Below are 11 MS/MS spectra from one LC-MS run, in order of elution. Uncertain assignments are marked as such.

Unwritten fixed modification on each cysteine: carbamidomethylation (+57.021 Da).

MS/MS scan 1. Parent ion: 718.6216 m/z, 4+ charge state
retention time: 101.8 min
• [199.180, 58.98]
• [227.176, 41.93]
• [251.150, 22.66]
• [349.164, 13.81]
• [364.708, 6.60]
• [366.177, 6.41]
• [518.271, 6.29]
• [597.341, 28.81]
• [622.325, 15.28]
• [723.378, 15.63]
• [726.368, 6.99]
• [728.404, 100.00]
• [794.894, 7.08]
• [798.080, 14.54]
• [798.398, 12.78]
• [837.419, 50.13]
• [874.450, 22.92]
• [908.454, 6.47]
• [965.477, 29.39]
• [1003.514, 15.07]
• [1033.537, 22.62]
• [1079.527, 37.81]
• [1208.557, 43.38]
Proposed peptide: HLDLPHDKVNIHGGACALGHPIGASGAR via the M+1 peak (fairly high)
Modified residues: only the fixed ones
Chemical formula: C123H196N42O36S
Bonds covered: 9 of 27
Species: Pseudomonas putida
Peak identities:
• [199.180, 58.98] (unassigned)
• [227.176, 41.93] (unassigned)
• [251.150, 22.66] (b2)
• [349.164, 13.81] (unassigned)
• [364.708, 6.60] (y8^2)
• [366.177, 6.41] (b3)
• [518.271, 6.29] (y6)
• [597.341, 28.81] (unassigned)
• [622.325, 15.28] (unassigned)
• [723.378, 15.63] (unassigned)
• [726.368, 6.99] (y16^2)
• [728.404, 100.00] (y8)
• [794.894, 7.08] (y17^2)
• [798.080, 14.54] (y24^3)
• [798.398, 12.78] (unassigned)
• [837.419, 50.13] (unassigned)
• [874.450, 22.92] (unassigned)
• [908.454, 6.47] (y19^2)
• [965.477, 29.39] (unassigned)
• [1003.514, 15.07] (b19^2)
• [1033.537, 22.62] (unassigned)
• [1079.527, 37.81] (unassigned)
• [1208.557, 43.38] (unassigned)

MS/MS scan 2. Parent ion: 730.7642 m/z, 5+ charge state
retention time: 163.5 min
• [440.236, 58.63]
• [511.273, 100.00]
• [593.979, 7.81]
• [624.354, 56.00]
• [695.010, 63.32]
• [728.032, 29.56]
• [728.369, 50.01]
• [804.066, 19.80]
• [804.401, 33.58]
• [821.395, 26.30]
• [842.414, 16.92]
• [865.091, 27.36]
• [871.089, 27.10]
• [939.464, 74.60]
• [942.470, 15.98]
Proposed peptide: KRPGMYTDTSRPNHLAQEVIDNSVDEALAGHAR via the M+1 peak (fairly high)
Modified residues: none
Chemical formula: C153H246N50O52S
Bonds covered: 10 of 32
Species: Pseudomonas putida
Peak identities:
• [440.236, 58.63] (y4)
• [511.273, 100.00] (y5)
• [593.979, 7.81] (unassigned)
• [624.354, 56.00] (y6)
• [695.010, 63.32] (b18^3)
• [728.032, 29.56] (b19^3)
• [728.369, 50.01] (b19^3 isotope)
• [804.066, 19.80] (b21^3)
• [804.401, 33.58] (b21^3 isotope)
• [821.395, 26.30] (b14^2)
• [842.414, 16.92] (unassigned)
• [865.091, 27.36] (unassigned)
• [871.089, 27.10] (b23^3)
• [939.464, 74.60] (y9)
• [942.470, 15.98] (b25^3)

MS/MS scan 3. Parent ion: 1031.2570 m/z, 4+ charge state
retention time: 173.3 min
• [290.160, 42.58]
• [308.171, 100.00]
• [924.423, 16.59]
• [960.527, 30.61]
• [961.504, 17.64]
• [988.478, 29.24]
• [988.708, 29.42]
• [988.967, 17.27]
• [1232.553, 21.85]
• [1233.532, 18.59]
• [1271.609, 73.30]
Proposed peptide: GIHPDLIDVPKDEVKPEQFDERHADDDEPFSALAFK via the M+2 peak (low)
Peak identities:
• [290.160, 42.58] (b3-18)
• [308.171, 100.00] (b3)
• [924.423, 16.59] (y16^2)
• [960.527, 30.61] (unassigned)
• [961.504, 17.64] (unassigned)
• [988.478, 29.24] (unassigned)
• [988.708, 29.42] (unassigned)
• [988.967, 17.27] (unassigned)
• [1232.553, 21.85] (y21^2)
• [1233.532, 18.59] (unassigned)
• [1271.609, 73.30] (y33^3)

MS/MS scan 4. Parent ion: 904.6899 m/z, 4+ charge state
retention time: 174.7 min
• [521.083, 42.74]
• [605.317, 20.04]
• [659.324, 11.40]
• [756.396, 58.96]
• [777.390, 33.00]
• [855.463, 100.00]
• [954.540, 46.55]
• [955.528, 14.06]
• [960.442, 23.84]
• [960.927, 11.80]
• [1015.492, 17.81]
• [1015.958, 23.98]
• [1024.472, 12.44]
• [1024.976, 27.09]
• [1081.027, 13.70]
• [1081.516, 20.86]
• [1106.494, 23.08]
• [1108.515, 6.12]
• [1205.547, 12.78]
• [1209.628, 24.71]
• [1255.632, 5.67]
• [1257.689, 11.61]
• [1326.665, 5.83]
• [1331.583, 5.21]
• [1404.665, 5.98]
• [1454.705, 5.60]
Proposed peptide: IRDNGSLVVGDEAQIQLDTGEAQVDNAEYVMHK via the M+1 peak (fairly high)
Modified residues: none
Chemical formula: C152H244N44O56S
Bonds covered: 11 of 32
Species: Pseudomonas putida
Peak identities:
• [521.083, 42.74] (unassigned)
• [605.317, 20.04] (unassigned)
• [659.324, 11.40] (unassigned)
• [756.396, 58.96] (b7)
• [777.390, 33.00] (unassigned)
• [855.463, 100.00] (b8)
• [954.540, 46.55] (b9)
• [955.528, 14.06] (unassigned)
• [960.442, 23.84] (y17^2)
• [960.927, 11.80] (unassigned)
• [1015.492, 17.81] (unassigned)
• [1015.958, 23.98] (y18-17^2)
• [1024.472, 12.44] (y18^2)
• [1024.976, 27.09] (y18^2 isotope)
• [1081.027, 13.70] (y19^2)
• [1081.516, 20.86] (unassigned)
• [1106.494, 23.08] (y9)
• [1108.515, 6.12] (unassigned)
• [1205.547, 12.78] (y10)
• [1209.628, 24.71] (unassigned)
• [1255.632, 5.67] (b12)
• [1257.689, 11.61] (unassigned)
• [1326.665, 5.83] (b13)
• [1331.583, 5.21] (unassigned)
• [1404.665, 5.98] (y12)
• [1454.705, 5.60] (b14)

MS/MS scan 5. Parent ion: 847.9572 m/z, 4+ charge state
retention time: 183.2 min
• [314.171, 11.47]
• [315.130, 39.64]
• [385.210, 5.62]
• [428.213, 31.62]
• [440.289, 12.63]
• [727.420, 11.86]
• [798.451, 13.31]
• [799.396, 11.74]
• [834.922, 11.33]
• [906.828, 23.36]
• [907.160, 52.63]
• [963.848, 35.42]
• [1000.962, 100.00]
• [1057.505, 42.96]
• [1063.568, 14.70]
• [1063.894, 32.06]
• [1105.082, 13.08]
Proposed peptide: VVDALGNPIDGKGPLATTETDAVEKVAPGVIWR (low)
Peak identities:
• [314.171, 11.47] (b3)
• [315.130, 39.64] (unassigned)
• [385.210, 5.62] (b4)
• [428.213, 31.62] (unassigned)
• [440.289, 12.63] (unassigned)
• [727.420, 11.86] (y6)
• [798.451, 13.31] (y7)
• [799.396, 11.74] (unassigned)
• [834.922, 11.33] (unassigned)
• [906.828, 23.36] (unassigned)
• [907.160, 52.63] (unassigned)
• [963.848, 35.42] (unassigned)
• [1000.962, 100.00] (unassigned)
• [1057.505, 42.96] (unassigned)
• [1063.568, 14.70] (unassigned)
• [1063.894, 32.06] (unassigned)
• [1105.082, 13.08] (unassigned)

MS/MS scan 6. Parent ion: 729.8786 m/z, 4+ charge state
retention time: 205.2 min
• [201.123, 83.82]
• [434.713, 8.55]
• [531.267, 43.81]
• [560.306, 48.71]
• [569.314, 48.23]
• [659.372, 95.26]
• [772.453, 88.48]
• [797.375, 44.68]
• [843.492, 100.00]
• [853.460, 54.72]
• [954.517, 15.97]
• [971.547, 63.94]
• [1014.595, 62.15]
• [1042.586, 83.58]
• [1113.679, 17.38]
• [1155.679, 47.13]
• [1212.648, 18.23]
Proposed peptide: EVASKANDAAGDGTTTATVLAQAIVNEGLK via the M+1 peak (low)
Peak identities:
• [201.123, 83.82] (a2)
• [434.713, 8.55] (b9-18^2)
• [531.267, 43.81] (unassigned)
• [560.306, 48.71] (y5)
• [569.314, 48.23] (unassigned)
• [659.372, 95.26] (y6)
• [772.453, 88.48] (y7)
• [797.375, 44.68] (b8-18)
• [843.492, 100.00] (y8)
• [853.460, 54.72] (unassigned)
• [954.517, 15.97] (y9-17)
• [971.547, 63.94] (y9)
• [1014.595, 62.15] (unassigned)
• [1042.586, 83.58] (y10)
• [1113.679, 17.38] (unassigned)
• [1155.679, 47.13] (y11)
• [1212.648, 18.23] (unassigned)

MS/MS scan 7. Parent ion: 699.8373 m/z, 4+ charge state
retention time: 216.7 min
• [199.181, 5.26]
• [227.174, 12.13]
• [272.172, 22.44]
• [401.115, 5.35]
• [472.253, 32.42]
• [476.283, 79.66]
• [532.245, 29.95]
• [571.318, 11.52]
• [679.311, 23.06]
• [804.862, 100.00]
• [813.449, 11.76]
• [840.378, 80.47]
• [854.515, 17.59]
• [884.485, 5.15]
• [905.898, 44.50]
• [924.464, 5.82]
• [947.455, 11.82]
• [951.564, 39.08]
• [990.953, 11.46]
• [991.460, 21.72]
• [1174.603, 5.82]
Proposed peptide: GTGIAATELGLMAGADRAEGCLFGNGER via the M+2 peak (low)
Peak identities:
• [199.181, 5.26] (unassigned)
• [227.174, 12.13] (unassigned)
• [272.172, 22.44] (unassigned)
• [401.115, 5.35] (unassigned)
• [472.253, 32.42] (unassigned)
• [476.283, 79.66] (unassigned)
• [532.245, 29.95] (y5)
• [571.318, 11.52] (unassigned)
• [679.311, 23.06] (y6)
• [804.862, 100.00] (y15^2)
• [813.449, 11.76] (unassigned)
• [840.378, 80.47] (y16^2)
• [854.515, 17.59] (unassigned)
• [884.485, 5.15] (unassigned)
• [905.898, 44.50] (y17^2)
• [924.464, 5.82] (unassigned)
• [947.455, 11.82] (unassigned)
• [951.564, 39.08] (unassigned)
• [990.953, 11.46] (y19^2)
• [991.460, 21.72] (y19^2 isotope)
• [1174.603, 5.82] (unassigned)

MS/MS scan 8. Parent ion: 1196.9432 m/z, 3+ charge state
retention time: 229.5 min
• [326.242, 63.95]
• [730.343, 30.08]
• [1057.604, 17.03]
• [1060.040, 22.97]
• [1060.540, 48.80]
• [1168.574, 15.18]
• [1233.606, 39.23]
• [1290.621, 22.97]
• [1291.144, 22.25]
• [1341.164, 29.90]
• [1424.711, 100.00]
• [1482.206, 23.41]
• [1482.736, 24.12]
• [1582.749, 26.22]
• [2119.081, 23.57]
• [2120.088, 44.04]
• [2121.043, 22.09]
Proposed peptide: VILVNSNPATIMTDPAMADATYIEPIKWQ(+0.98)SVAK (medium)
Peak identities:
• [326.242, 63.95] (b3)
• [730.343, 30.08] (unassigned)
• [1057.604, 17.03] (y9)
• [1060.040, 22.97] (unassigned)
• [1060.540, 48.80] (y19^2)
• [1168.574, 15.18] (y21^2)
• [1233.606, 39.23] (unassigned)
• [1290.621, 22.97] (y23^2)
• [1291.144, 22.25] (unassigned)
• [1341.164, 29.90] (y24^2)
• [1424.711, 100.00] (unassigned)
• [1482.206, 23.41] (y27^2)
• [1482.736, 24.12] (unassigned)
• [1582.749, 26.22] (y29^2)
• [2119.081, 23.57] (unassigned)
• [2120.088, 44.04] (y19)
• [2121.043, 22.09] (unassigned)

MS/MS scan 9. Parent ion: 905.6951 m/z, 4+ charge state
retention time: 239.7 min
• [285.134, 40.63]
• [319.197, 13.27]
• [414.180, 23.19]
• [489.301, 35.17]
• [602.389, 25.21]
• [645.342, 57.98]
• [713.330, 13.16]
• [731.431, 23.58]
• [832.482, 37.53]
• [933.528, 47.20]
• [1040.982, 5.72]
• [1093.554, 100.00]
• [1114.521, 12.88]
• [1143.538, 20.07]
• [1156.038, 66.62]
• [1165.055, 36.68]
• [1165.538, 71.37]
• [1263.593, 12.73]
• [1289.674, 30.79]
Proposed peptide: FHEWLGNSWGVLFSHPADFTPVCTTELGLTAK via the M+2 peak (fairly high)
Modified residues: only the fixed ones
Chemical formula: C168H241N41O47S
Bonds covered: 13 of 31
Species: Pseudomonas putida
Peak identities:
• [285.134, 40.63] (b2)
• [319.197, 13.27] (y3)
• [414.180, 23.19] (b3)
• [489.301, 35.17] (y5)
• [602.389, 25.21] (y6)
• [645.342, 57.98] (y12^2)
• [713.330, 13.16] (b5)
• [731.431, 23.58] (y7)
• [832.482, 37.53] (y8)
• [933.528, 47.20] (y9)
• [1040.982, 5.72] (b18^2)
• [1093.554, 100.00] (y10)
• [1114.521, 12.88] (b19^2)
• [1143.538, 20.07] (unassigned)
• [1156.038, 66.62] (b20-18^2)
• [1165.055, 36.68] (b20^2)
• [1165.538, 71.37] (unassigned)
• [1263.593, 12.73] (unassigned)
• [1289.674, 30.79] (y12)

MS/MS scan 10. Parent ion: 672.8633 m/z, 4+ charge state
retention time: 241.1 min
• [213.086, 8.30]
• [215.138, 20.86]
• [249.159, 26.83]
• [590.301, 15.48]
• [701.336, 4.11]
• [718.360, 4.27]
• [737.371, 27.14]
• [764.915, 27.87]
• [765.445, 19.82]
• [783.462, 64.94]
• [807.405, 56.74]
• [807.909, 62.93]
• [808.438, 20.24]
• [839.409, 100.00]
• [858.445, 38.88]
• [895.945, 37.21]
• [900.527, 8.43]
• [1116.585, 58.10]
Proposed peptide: ELKDIIAILGM(+15.99)DELSEADKQLVAR via the M+2 peak (fairly high)
Modified residues: oxidation on M11
Chemical formula: C116H200N30O40S
Bonds covered: 6 of 23
Species: Pseudomonas putida
Peak identities:
• [213.086, 8.30] (unassigned)
• [215.138, 20.86] (a2)
• [249.159, 26.83] (unassigned)
• [590.301, 15.48] (unassigned)
• [701.336, 4.11] (unassigned)
• [718.360, 4.27] (unassigned)
• [737.371, 27.14] (y13^2)
• [764.915, 27.87] (unassigned)
• [765.445, 19.82] (b7-18)
• [783.462, 64.94] (b7)
• [807.405, 56.74] (y15-64^2)
• [807.909, 62.93] (y15-64^2 isotope)
• [808.438, 20.24] (unassigned)
• [839.409, 100.00] (y15^2)
• [858.445, 38.88] (unassigned)
• [895.945, 37.21] (y16^2)
• [900.527, 8.43] (y8)
• [1116.585, 58.10] (y10)

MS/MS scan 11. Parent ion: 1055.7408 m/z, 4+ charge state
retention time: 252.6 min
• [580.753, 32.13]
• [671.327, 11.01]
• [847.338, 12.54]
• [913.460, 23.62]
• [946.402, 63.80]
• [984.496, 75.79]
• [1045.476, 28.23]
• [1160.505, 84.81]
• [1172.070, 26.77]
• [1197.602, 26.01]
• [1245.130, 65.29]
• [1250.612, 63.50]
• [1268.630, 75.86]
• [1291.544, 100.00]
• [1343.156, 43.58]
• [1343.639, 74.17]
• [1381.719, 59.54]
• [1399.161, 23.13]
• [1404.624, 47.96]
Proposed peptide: GDFHDQFVVDMIQGGAGTSTN(+0.98)MNANEVIANVALEAMGHQK via the M+2 peak (very low); or GDFHDQFVVDMIQGGAGTSTNMNAN(+0.98)EVIANVALEAMGHQK via the M+2 peak (very low); or GDFHDQFVVDMIQGGAGTSTNMN(+0.98)ANEVIANVALEAMGHQK via the M+2 peak (very low); or GDFHDQFVVDMIQGGAGTSTNMNANEVIANVALEAMGHQK via the M+3 peak (very low)
A deamidated peptide is hard to tell from a heavier isotope of the unmodified one.
Species: Pseudomonas putida
Peak identities, assuming the first:
• [580.753, 32.13] (b10^2)
• [671.327, 11.01] (y6)
• [847.338, 12.54] (b7)
• [913.460, 23.62] (y8)
• [946.402, 63.80] (b8)
• [984.496, 75.79] (y9)
• [1045.476, 28.23] (b9)
• [1160.505, 84.81] (b10)
• [1172.070, 26.77] (y22^2)
• [1197.602, 26.01] (y11)
• [1245.130, 65.29] (unassigned)
• [1250.612, 63.50] (y12-18)
• [1268.630, 75.86] (y12)
• [1291.544, 100.00] (b11)
• [1343.156, 43.58] (unassigned)
• [1343.639, 74.17] (y27^2)
• [1381.719, 59.54] (y13)
• [1399.161, 23.13] (y28-17^2)
• [1404.624, 47.96] (b12)

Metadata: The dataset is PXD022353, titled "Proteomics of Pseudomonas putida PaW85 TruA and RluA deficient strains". Sampled organism(s): Pseudomonas putida KT2440. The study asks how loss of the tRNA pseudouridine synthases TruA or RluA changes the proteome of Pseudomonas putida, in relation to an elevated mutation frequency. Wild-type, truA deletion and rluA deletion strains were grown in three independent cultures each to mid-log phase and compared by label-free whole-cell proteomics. Conditions of this sample: strain: PaW85 (KT2440 isogenic); material: whole cells; genotype: truA deletion; medium: M9 glucose + casamino acids; time: mid-log phase. Proteolysis: trypsin. MS/MS acquired on LTQ Orbitrap XL.